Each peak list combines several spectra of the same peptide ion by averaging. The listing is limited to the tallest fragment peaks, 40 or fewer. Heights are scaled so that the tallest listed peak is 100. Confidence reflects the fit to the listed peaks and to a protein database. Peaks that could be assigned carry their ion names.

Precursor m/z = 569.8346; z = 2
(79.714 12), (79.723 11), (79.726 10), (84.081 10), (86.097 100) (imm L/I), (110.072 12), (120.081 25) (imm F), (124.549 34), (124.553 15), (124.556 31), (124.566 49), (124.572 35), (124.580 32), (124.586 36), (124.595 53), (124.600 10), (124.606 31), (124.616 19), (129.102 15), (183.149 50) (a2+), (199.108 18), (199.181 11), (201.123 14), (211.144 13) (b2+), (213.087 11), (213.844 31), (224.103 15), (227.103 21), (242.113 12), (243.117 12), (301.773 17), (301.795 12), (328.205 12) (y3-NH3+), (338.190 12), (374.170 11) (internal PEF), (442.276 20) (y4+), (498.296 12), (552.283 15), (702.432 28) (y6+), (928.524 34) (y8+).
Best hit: PLPEFLPGLR (prob. 0.90)
Chemical formula: C55H87N13O13 | Organism: Escherichia coli | Residues the ladder does not order: P1-L2, P3-E4, F5-L6, P7-R10

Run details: The sample comes from Escherichia coli. Which fragmentation method? HCD.